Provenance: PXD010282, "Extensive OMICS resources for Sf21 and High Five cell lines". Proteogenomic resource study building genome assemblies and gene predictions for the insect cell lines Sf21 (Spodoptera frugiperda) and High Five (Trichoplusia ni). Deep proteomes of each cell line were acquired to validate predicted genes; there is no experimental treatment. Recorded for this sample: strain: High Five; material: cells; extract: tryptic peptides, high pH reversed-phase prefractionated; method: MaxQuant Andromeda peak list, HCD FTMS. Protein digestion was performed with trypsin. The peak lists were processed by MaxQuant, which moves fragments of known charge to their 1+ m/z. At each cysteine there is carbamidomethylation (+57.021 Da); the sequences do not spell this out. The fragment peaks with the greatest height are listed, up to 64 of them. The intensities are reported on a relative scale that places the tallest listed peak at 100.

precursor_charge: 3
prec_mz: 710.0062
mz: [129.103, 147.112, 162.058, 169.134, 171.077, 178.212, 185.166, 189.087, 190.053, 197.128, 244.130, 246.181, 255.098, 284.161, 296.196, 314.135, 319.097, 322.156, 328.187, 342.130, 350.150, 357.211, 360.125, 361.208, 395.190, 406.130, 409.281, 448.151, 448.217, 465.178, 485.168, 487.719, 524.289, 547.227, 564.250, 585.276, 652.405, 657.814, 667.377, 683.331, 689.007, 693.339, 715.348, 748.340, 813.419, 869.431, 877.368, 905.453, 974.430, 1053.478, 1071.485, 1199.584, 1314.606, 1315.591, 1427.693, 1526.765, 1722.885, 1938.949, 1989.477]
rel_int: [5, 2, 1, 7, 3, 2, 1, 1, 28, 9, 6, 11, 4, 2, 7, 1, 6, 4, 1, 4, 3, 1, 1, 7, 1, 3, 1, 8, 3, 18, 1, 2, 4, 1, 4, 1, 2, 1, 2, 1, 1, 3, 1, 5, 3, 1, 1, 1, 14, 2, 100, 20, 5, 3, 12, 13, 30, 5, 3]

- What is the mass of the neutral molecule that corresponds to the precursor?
  2126.997 Da. Working: subtract the proton mass 1.00728 from the m/z, then multiply by 3.

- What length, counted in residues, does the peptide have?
  A total of 18 residues.

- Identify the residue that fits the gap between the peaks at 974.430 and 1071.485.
  A residue mass of 97.053, that of proline (P), matches the observed gap of 97.055.

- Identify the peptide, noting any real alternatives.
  {"(ac)-M(ox)ESPVVLDKPPEYHGSER": 0.99}

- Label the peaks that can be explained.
  y9 = 1071.485, y15 = 1722.885, b1 = 190.053, y10 = 1199.584, y8 = 974.430, y13 = 1526.765, y12 = 1427.693, internal PV = 197.128, internal PVV = 296.196, internal PV-CO = 169.134, b2 = 319.097, internal DK = 244.130, y11 = 1314.606, y6 = 748.340, y17 = 1938.949, b2-CH4SO = 255.098, b3-CH4SO = 342.130, y4 = 448.217, y14++ = 813.419, b3 = 406.130, internal SPV = 284.161, y9-H2O = 1053.478, internal PVVLDK = 652.405, y8++ = 487.719, y11++ = 657.814, y16++ = 905.453, y5 = 585.276, a1 = 162.058, b4-H2O = 485.168, internal VLD = 328.187, internal ESP = 314.135, internal PVVL = 409.281